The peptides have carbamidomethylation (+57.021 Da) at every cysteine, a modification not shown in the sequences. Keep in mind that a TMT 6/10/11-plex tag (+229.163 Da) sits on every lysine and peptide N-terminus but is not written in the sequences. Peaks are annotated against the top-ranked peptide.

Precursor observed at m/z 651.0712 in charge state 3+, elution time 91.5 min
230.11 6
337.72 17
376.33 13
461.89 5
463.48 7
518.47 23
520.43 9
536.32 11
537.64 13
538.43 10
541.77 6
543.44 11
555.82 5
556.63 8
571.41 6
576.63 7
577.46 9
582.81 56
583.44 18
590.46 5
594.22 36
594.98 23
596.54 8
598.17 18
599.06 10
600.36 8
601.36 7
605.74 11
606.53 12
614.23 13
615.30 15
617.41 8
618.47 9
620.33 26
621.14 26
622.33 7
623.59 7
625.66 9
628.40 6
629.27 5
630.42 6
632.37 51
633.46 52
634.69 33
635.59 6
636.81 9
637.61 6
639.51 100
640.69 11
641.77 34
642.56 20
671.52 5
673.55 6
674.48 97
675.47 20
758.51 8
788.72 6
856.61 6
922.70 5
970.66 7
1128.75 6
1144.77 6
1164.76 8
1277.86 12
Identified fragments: 337.72 -> y5++; 376.33 -> y1+; 461.89 -> b7++; 463.48 -> y2+; 518.47 -> b8++; 520.43 -> y3+; 577.46 -> y4+; 582.81 -> b9++; 596.54 -> b4+; 630.42 -> b10-H2O++; 639.51 -> b10++; 674.48 -> y5+; 675.47 -> y5+ 13C; 788.72 -> b14++; 922.70 -> b7+; 1164.76 -> b9+; 1277.86 -> b10+
Sequence: PGLVNVLIEIPGGSK - firm
Formula: C84[13C]8H157N19[15N]2O24 | Calculated monoisotopic mass: 1950.1919 Da | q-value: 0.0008

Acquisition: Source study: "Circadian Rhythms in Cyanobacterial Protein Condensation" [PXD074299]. The sample derives from Synechococcus elongatus PCC 7942 = FACHB-805. Sample details: strain: PCC 7942; time: dusk; extract: insoluble pellet fraction. Proteins were digested with trypsin. Fragmentation was carried out by CID, with Orbitrap Fusion Lumos as the instrument. Fragment masses are of low resolution, good to about 0.5 m/z.